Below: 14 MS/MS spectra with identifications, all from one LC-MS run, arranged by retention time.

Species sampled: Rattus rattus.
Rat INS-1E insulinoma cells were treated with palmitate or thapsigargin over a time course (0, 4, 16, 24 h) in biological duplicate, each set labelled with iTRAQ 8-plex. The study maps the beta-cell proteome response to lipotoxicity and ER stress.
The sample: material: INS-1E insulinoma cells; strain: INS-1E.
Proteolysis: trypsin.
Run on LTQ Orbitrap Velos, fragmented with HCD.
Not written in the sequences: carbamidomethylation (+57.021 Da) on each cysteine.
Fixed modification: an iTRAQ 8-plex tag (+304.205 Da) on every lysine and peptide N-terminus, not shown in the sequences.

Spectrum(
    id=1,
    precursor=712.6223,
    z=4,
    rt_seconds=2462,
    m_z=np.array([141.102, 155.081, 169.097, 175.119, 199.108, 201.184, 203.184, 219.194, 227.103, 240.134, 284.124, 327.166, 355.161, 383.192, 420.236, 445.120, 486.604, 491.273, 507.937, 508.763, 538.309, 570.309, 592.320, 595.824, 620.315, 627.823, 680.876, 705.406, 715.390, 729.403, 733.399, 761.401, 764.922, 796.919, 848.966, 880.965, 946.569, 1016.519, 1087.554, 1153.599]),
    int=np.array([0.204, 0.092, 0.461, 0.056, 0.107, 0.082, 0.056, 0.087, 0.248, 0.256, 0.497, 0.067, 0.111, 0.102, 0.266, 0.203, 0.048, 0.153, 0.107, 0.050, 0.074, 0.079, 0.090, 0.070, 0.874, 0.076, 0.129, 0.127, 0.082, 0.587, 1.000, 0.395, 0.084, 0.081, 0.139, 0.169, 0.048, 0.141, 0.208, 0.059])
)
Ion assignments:
175.119	y1 +R
570.309	y7++
627.823	y8++ +D
761.401	y11++ +PGI
507.937	y11+++
796.919	y12++ +A
880.965	y14++ +PA
420.236	b1 +D
491.273	b2 +A
620.315	b3 +E
733.399	b4 +L
1016.519	b7 +PEG
1087.554	b8 +A
946.569	y6-CH4SO
538.309	y7-CH4SO++
595.824	y8-CH4SO++
729.403	y11-CH4SO++
764.922	y12-CH4SO++
848.966	y14-CH4SO++
715.390	b4-H2O
592.320	a3
705.406	a4
141.102	AP-CO internal
155.081	PG internal
169.097	AP internal
199.108	PE-CO internal
227.103	PE internal
240.134	APA internal
284.124	PEG internal
355.161	PEGA internal
383.192	PGID internal
Proposed peptides:
  DAELPEGAPAAPGIDEAQM(+15.99)GKR	99%
Modified residues: oxidation on M19; Chemical formula: C107[13C]14H199N33[15N]2O41S; Precursor mass error: -3.3 ppm

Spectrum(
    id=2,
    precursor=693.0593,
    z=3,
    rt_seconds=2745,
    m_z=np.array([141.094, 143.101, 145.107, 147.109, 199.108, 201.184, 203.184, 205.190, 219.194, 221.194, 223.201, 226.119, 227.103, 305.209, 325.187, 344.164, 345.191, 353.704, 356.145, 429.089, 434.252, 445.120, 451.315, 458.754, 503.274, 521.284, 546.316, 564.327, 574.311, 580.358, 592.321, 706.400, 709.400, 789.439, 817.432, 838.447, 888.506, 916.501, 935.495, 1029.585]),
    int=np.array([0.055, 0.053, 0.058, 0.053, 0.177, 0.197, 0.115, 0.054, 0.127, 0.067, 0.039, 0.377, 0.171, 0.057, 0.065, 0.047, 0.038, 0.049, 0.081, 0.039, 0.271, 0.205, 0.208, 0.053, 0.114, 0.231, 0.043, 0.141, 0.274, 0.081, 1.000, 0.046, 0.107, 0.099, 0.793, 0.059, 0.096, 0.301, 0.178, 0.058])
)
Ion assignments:
451.315	y1 +K
580.358	y2 +E
709.400	y3 +E
838.447	y4 +E
935.495	y5 +P
434.252	b1 +E
521.284	b2 +S
592.321	b3 +A
817.432	b5 +PQ
916.501	b6 +V
1029.585	b7 +L
503.274	b2-H2O
574.311	b3-H2O
564.327	a3
789.439	a5
888.506	a6
199.108	PE-CO internal
226.119	PQ internal
227.103	PE internal
325.187	PQV internal
356.145	PEE internal
305.209	cleaved tag
Proposed peptides:
  ESAPQVLLPEEEK	99%
Modified residues: only the fixed ones; Chemical formula: C78[13C]14H153N21[15N]2O30; Precursor mass error: -0.2 ppm

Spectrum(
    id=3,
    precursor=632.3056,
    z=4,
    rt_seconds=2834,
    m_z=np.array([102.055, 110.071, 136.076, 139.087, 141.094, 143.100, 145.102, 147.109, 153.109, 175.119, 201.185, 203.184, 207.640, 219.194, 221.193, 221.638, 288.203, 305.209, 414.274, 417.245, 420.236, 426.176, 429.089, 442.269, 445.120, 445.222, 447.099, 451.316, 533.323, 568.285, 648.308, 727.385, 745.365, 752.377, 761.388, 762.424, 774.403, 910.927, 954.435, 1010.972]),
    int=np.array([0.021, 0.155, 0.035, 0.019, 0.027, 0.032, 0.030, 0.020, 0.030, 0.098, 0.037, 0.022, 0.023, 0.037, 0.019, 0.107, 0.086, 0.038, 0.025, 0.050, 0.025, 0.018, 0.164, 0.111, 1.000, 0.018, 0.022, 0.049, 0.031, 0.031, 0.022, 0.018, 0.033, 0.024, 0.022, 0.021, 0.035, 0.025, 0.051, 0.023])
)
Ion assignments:
175.119	y1 +R
288.203	y2 +I
417.245	y3 +E
774.403	y6 +ELD
445.222	y7++ +D
442.269	b1 +H
221.638	b1++
414.274	a1
102.055	immonium E
110.071	immonium H
305.209	cleaved tag
Proposed peptides:
  HLSSEDM(+15.99)FRDVDELDEIR	90%
Modified residues: oxidation on M7; Chemical formula: C99[13C]7H168N29[15N]O39S; Precursor mass error: -3.1 ppm

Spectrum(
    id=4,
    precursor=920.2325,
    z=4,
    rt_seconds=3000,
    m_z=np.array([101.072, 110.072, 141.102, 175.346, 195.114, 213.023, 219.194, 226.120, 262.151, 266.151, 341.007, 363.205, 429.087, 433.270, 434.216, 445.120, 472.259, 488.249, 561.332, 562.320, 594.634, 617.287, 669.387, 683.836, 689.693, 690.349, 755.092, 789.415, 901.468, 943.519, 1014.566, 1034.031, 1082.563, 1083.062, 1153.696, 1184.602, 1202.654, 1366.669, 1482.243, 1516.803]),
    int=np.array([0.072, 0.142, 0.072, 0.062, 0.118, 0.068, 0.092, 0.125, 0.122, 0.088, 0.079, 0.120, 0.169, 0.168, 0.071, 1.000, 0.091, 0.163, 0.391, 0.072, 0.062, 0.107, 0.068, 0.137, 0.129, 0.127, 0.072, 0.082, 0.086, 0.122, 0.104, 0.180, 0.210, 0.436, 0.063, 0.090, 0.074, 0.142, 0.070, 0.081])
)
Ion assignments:
262.151	y2 +SR
488.249	y4 +PE
617.287	y5 +E
434.216	y7++ +HL
1366.669	y12
683.836	y12++
901.468	y16++
1034.031	y19++ +PPA
689.693	y19+++
1082.563	y20++ +P
433.270	b1 +Q
561.332	b2 +Q
943.519	b6
1014.566	b7 +A
1202.654	b9 +ST
195.114	PP internal
226.120	QP internal
266.151	APP internal
363.205	APPP internal
101.072	immonium Q
110.072	immonium H
1083.062	y20++ 13C
Proposed peptides:
  QQPIGDASTLQAPPPAPQPLPSDSLHLEPESR	90%
Modified residues: only the fixed ones; Chemical formula: C154[13C]7H257N44[15N]O53; Precursor mass error: +0.1 ppm

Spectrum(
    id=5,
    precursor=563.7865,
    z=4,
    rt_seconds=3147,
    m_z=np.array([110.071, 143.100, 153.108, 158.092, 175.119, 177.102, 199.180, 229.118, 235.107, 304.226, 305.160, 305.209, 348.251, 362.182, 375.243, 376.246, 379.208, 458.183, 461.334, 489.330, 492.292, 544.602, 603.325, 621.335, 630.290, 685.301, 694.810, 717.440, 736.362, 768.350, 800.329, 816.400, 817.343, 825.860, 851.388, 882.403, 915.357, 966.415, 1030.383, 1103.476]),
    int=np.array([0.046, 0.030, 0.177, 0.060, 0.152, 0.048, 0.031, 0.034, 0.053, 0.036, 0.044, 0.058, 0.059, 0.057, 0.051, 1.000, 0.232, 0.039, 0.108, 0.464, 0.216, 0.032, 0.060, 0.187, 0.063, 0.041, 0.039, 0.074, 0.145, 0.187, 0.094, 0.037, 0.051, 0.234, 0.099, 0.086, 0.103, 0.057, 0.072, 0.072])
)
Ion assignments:
175.119	y1 +R
379.208	y3 +GF
492.292	y4 +L
621.335	y5 +E
736.362	y6 +D
851.388	y7 +D
966.415	y8 +D
1103.476	y9 +H
630.290	y10++ +R
694.810	y11++ +E
768.350	y12++ +F
825.860	y13++ +D
882.403	y14++ +L
376.246	b1 +A
489.330	b2 +L
717.440	b4 +LD
816.400	b11++
544.602	b11+++
158.092	y1-NH3
305.160	y2-NH3
362.182	y3-NH3
603.325	y5-H2O
817.343	y13-NH3++
348.251	a1
461.334	a2
229.118	LD internal
110.071	immonium H
305.209	cleaved tag
Proposed peptides:
  ALLDFERHDDDELGFR	99%
Modified residues: only the fixed ones; Chemical formula: C92[13C]7H150N27[15N]O32; Precursor mass error: -0.3 ppm

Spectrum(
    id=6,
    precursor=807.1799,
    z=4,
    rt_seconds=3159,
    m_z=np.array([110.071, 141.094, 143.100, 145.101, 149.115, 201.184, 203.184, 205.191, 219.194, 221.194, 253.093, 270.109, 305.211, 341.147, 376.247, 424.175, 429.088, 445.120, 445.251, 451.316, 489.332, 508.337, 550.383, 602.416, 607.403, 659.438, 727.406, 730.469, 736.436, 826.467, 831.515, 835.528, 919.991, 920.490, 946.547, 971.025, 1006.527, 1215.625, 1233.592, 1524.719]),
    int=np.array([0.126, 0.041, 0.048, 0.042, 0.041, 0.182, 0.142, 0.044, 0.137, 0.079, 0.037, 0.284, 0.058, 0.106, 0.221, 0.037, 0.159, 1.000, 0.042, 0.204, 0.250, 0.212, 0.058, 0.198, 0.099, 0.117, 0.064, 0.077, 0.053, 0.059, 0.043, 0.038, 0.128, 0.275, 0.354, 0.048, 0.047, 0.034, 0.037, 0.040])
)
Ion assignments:
451.316	y1 +K
508.337	y2 +G
607.403	y3 +V
736.436	y4 +E
835.528	y5 +V
919.991	y14++
376.247	b1 +A
489.332	b2 +L
602.416	b3 +I
659.438	b4 +G
730.469	b5 +A
831.515	b6 +T
946.547	b7 +D
1215.625	b10 +PGD
270.109	DPG internal
341.147	PGDA internal
305.211	cleaved tag
920.490	y14++ 13C
Proposed peptides:
  ALIGATDPGDATPGTIRGDFCVEVGK	99%
Modified residues: only the fixed ones; Chemical formula: C126[13C]14H229N37[15N]2O45S; Precursor mass error: -1.7 ppm

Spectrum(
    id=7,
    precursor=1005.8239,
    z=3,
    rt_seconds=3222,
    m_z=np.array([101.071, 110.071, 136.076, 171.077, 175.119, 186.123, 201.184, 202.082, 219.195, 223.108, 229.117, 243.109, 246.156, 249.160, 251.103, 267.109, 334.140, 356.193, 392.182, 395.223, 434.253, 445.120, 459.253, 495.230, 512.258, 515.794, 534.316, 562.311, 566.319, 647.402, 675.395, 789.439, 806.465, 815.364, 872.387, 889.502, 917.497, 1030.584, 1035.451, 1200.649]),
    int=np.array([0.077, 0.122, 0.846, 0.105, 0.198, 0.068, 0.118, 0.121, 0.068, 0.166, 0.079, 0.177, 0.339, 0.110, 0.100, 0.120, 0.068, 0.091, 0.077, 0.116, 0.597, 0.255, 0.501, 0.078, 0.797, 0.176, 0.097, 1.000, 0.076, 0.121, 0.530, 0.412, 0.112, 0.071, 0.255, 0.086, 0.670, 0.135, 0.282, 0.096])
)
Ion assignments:
175.119	y1 +R
246.156	y2 +A
512.258	y4 +HE
815.364	y7 +STD
872.387	y8 +G
1035.451	y9 +Y
434.253	b1 +E
562.311	b2 +Q
675.395	b3 +I
789.439	b4 +N
917.497	b5 +Q
1030.584	b6 +L
495.230	y4-NH3
1200.649	b8-H2O
534.316	a2
647.402	a3
889.502	a5
202.082	SN internal
223.108	SY-CO internal
229.117	ID internal
243.109	NQ internal
251.103	SY internal
267.109	HE internal
356.193	QIN internal
392.182	YID internal
101.071	immonium Q
110.071	immonium H
136.076	immonium Y
Proposed peptides:
  EQINQLTSYIDASNVYGSTDHEAR	99%
Modified residues: only the fixed ones; Chemical formula: C121[13C]7H199N36[15N]O47; Precursor mass error: -0.8 ppm

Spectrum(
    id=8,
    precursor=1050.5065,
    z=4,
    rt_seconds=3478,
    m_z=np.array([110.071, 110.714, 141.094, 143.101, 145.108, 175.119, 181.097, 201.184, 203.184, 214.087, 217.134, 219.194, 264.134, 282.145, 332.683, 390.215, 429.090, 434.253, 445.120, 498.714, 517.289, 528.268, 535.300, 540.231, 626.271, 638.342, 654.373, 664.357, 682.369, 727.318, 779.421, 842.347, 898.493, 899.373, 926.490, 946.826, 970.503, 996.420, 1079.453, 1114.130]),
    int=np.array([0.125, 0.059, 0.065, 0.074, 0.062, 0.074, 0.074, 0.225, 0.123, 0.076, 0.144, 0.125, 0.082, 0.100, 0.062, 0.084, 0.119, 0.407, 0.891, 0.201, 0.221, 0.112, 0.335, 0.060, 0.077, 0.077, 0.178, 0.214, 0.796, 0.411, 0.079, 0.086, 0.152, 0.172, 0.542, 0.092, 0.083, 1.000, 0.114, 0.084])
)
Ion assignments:
175.119	y1 +R
626.271	y4 +CQY
727.318	y5 +T
842.347	y6 +D
899.373	y7 +G
996.420	y8 +P
498.714	y8++
434.253	b1 +E
535.300	b2 +T
682.369	b3 +F
779.421	b4 +P
926.490	b5 +F
1114.130	b14++
946.826	b19+++
970.503	b20+++ +A
1079.453	y9-CH4SO
517.289	b2-H2O
664.357	b3-H2O
654.373	a3
898.493	a5
528.268	PTTLD internal
110.071	immonium H
Proposed peptides:
  ETFPFPTTLDIDKLHESEEAFM(+15.99)PGDTCQYR	90%
Modified residues: oxidation on M22; Chemical formula: C172[13C]14H280N44[15N]2O60S2; Precursor mass error: -3.7 ppm

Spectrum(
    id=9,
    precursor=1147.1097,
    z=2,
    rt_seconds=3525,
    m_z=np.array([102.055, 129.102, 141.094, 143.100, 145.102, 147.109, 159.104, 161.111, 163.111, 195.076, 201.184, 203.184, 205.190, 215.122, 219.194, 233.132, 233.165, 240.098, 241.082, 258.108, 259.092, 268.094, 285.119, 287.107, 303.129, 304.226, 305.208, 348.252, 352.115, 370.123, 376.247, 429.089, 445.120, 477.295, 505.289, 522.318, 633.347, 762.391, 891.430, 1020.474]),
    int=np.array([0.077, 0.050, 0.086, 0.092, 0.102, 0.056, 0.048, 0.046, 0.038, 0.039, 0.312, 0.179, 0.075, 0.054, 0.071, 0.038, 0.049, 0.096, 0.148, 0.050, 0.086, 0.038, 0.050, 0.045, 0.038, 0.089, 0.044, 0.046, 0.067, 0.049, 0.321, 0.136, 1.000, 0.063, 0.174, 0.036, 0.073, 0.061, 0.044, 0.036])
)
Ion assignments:
376.247	b1 +A
505.289	b2 +E
633.347	b3 +Q
762.391	b4 +E
891.430	b5 +E
1020.474	b6 +E
348.252	a1
477.295	a2
102.055	immonium E
305.208	cleaved tag
Proposed peptides:
  AEQEEEFISNTLFK	90%
Modified residues: only the fixed ones; Chemical formula: C89[13C]14H161N23[15N]2O33; Precursor mass error: -2.2 ppm

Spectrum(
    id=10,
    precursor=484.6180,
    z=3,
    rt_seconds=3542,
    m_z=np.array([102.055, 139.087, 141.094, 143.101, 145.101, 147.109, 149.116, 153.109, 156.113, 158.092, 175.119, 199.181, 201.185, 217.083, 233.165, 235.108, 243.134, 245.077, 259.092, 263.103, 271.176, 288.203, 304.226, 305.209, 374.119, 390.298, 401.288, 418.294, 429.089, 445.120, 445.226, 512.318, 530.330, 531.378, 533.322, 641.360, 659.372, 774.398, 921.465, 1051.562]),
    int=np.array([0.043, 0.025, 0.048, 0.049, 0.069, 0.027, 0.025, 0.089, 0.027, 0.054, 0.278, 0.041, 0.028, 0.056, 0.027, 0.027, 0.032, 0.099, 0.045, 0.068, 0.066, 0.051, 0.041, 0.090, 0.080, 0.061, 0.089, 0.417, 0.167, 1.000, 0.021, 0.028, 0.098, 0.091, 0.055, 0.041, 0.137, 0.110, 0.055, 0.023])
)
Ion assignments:
175.119	y1 +R
288.203	y2 +L
401.288	y3 +L
530.330	y4 +E
659.372	y5 +E
774.398	y6 +D
921.465	y7 +F
418.294	b1 +I
531.378	b2 +L
1051.562	b6
158.092	y1-NH3
271.176	y2-NH3
512.318	y4-H2O
641.360	y5-H2O
390.298	a1
217.083	DE-CO internal
235.108	FD-CO internal
243.134	EL internal
245.077	DE internal
259.092	EE internal
263.103	FD internal
374.119	DEE internal
102.055	immonium E
305.209	cleaved tag
Proposed peptides:
  ILFDEELLR	99%
Modified residues: only the fixed ones; Chemical formula: C60[13C]7H110N15[15N]O19; Precursor mass error: -1.1 ppm

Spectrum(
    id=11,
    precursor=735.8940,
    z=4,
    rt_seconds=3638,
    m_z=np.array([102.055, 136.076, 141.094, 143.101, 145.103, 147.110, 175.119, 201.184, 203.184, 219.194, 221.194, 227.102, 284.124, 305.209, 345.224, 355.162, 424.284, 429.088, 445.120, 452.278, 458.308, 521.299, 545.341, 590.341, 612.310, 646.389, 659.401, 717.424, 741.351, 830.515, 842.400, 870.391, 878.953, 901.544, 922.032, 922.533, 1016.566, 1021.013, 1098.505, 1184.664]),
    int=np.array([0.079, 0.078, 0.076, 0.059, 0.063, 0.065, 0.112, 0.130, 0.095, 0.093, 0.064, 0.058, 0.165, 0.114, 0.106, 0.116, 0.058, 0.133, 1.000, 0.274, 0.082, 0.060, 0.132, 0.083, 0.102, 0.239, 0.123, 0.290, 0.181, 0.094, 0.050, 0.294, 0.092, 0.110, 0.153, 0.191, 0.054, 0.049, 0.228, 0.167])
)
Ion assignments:
175.119	y1 +R
345.224	y3 +GL
458.308	y4 +L
545.341	y5 +S
646.389	y6 +T
717.424	y7 +A
830.515	y8 +L
901.544	y9 +A
1016.566	y10 +D
1184.664	y12 +PA
922.032	y15++ +PEK
452.278	b1 +F
612.310	b2 +C
741.351	b3 +E
870.391	b4 +E
1098.505	b6 +LD
878.953	b9++ +PEK
424.284	a1
842.400	a4
227.102	PE internal
284.124	PAD internal
355.162	PADA internal
659.401	PEK internal
102.055	immonium E
305.209	cleaved tag
922.533	y15++ 13C
Proposed peptides:
  FCEELDPEKPADALATSLGLR	99%
Modified residues: only the fixed ones; Chemical formula: C115[13C]14H210N32[15N]2O41S; Precursor mass error: -1.9 ppm

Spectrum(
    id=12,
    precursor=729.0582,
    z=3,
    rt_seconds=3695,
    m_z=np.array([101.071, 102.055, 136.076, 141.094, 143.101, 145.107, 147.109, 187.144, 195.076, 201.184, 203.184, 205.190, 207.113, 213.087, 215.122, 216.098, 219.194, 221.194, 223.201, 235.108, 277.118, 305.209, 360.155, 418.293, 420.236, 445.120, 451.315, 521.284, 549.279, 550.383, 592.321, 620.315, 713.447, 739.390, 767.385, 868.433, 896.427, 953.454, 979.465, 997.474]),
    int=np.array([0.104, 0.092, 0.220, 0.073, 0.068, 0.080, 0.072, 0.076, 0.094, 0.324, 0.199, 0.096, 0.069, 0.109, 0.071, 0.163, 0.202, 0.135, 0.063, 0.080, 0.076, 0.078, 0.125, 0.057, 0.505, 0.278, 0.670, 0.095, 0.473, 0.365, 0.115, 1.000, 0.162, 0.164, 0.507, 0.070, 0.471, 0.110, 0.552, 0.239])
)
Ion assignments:
451.315	y1 +K
550.383	y2 +V
713.447	y3 +Y
420.236	b1 +D
549.279	b2 +E
620.315	b3 +A
767.385	b4 +F
896.427	b5 +E
997.474	b6 +T
979.465	b6-H2O
521.284	a2
592.321	a3
739.390	a4
868.433	a5
207.113	FS-CO internal
216.098	SQ internal
235.108	FS internal
277.118	FE internal
101.071	immonium Q
102.055	immonium E
136.076	immonium Y
305.209	cleaved tag
Proposed peptides:
  DEAFETIFSQYVK	99%
Modified residues: only the fixed ones; Chemical formula: C87[13C]14H153N21[15N]2O30; Precursor mass error: -1.7 ppm

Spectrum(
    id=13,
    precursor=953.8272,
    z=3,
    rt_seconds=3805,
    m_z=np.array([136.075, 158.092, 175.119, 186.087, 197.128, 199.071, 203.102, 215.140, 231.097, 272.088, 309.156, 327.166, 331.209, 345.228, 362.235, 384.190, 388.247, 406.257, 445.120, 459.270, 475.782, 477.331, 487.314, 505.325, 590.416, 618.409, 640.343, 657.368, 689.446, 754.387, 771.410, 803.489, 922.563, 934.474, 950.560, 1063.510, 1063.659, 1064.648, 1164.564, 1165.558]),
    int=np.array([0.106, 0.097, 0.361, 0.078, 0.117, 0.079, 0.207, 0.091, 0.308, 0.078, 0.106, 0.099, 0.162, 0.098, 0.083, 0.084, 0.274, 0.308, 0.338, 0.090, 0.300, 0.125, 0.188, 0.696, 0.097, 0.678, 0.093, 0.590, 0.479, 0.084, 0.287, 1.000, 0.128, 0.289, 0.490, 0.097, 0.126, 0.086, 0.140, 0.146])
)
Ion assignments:
175.119	y1 +R
331.209	y3 +GV
459.270	y4 +Q
657.368	y6 +PT
771.410	y7 +N
934.474	y8 +Y
1063.510	y9 +E
1164.564	y10 +T
406.257	b1 +T
505.325	b2 +V
618.409	b3 +L
689.446	b4 +A
803.489	b5 +N
950.560	b6 +F
1063.659	b7 +L
158.092	y1-NH3
640.343	y6-NH3
754.387	y7-NH3
487.314	b2-H2O
477.331	a2
590.416	a3
922.563	a6
186.087	AN internal
197.128	LT-H2O internal
203.102	TE-CO internal
215.140	LT internal
231.097	TE internal
309.156	PTQ-H2O internal
327.166	PTQ internal
384.190	PTQG internal
136.075	immonium Y
1064.648	b7 13C
1165.558	y10 13C
Proposed peptides:
  TVLANFLTESSDITEYNPTQGVR	99%
Modified residues: only the fixed ones; Chemical formula: C118[13C]7H199N32[15N]O43; Precursor mass error: -0.2 ppm

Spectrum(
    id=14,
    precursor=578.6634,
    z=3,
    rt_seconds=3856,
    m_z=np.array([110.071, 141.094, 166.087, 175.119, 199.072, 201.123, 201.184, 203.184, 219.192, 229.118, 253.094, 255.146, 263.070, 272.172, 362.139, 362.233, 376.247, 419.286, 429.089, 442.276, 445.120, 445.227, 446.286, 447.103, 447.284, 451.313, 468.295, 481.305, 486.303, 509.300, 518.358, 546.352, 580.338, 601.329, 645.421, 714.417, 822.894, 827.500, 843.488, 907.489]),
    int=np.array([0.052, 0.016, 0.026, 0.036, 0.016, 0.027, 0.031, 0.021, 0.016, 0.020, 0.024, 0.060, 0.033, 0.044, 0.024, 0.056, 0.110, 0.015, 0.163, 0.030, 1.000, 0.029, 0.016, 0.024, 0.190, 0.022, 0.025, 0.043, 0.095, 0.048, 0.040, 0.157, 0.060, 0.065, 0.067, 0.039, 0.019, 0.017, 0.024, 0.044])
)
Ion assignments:
175.119	y1 +R
272.172	y2 +P
486.303	y4 +LT
601.329	y5 +D
714.417	y6 +I
827.500	y7 +L
376.247	b1 +A
447.284	b2 +A
546.352	b3 +V
645.421	b4 +V
907.489	b6 +M(+15.99)D
255.146	y2-NH3
468.295	y4-H2O
843.488	b6-CH4SO
419.286	a2
518.358	a3
362.139	VM(+15.99)D internal
Proposed peptides:
  AAVVM(+15.99)DLIDLTPR	99%
Modified residues: oxidation on M5; Chemical formula: C69[13C]7H132N19[15N]O23S; Precursor mass error: -0.9 ppm